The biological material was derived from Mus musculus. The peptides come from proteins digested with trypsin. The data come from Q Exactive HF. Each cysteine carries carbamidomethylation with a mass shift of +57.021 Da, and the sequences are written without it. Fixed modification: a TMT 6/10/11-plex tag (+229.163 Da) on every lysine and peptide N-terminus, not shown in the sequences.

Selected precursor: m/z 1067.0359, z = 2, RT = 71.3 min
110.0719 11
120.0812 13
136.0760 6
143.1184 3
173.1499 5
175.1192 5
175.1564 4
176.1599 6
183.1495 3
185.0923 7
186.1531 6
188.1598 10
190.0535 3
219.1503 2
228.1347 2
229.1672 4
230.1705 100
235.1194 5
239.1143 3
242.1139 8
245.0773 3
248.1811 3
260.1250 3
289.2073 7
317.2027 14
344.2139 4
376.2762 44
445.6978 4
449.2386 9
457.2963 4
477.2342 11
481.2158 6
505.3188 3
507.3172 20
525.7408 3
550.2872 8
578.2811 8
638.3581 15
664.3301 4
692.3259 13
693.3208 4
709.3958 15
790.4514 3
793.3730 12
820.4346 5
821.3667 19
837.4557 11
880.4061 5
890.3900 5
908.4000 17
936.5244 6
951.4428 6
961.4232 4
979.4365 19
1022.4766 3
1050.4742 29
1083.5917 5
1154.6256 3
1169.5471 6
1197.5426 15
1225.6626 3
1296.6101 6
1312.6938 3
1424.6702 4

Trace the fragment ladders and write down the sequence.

A precursor at m/z 1067.0359 with charge 2+ means a neutral mass of 2132.057 Da.

Starting from water plus a proton (19.018), the y series reads from the C-terminus:
y1 376.2762: +357.2584 = K(+229.16)
y2 507.3172: +131.0410 = M
y3 638.3581: +131.0409 = M
y4 709.3958: +71.0377 = A
y5 837.4557: +128.0599 = Q
y6 936.5244: +99.0687 = V
y7 1083.5917: +147.0673 = F
y8 1154.6256: +71.0339 = A
y9 1225.6626: +71.0370 = A
y10 1312.6938: +87.0312 = S
Interval from the last y ion to the full peptide (MH+): 820.37 = an open gap

b series, reading in from the N-terminus, initial value a proton (1.007):
b1 317.2027: +316.1954 = S with the terminal +229.16
b2 477.2342: +160.0315 = C(+57.02)
b3 578.2811: +101.0469 = T
b4 692.3259: +114.0448 = N
b5 821.3667: +129.0408 = E
b6 908.4000: +87.0333 = S
b7 979.4365: +71.0365 = A
b8 1050.4742: +71.0377 = A
b9 1197.5426: +147.0684 = F
b10 1296.6101: +99.0675 = V
b11 1424.6702: +128.0601 = Q

The matched peptide is SCTNESAAFVQAMMK, calculated mass 2132.047 Da.

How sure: 0.99
Explained peaks:
120.08: imm. F
228.13: VQ internal
230.17: whole tag
289.21: a1
317.20: b1
376.28: y1
449.24: a2
477.23: b2
507.32: y2
550.29: a3
578.28: b3
638.36: y3
664.33: a4
692.33: b4
709.40: y4
793.37: a5
820.43: y5-NH3
821.37: b5
837.46: y5
880.41: a6
890.39: b6-H2O
908.40: b6
936.52: y6
951.44: a7
961.42: b7-H2O
979.44: b7
1022.48: a8
1050.47: b8
1083.59: y7
1154.63: y8
1169.55: a9
1197.54: b9
1225.66: y9
1296.61: b10
1312.69: y10
1424.67: b11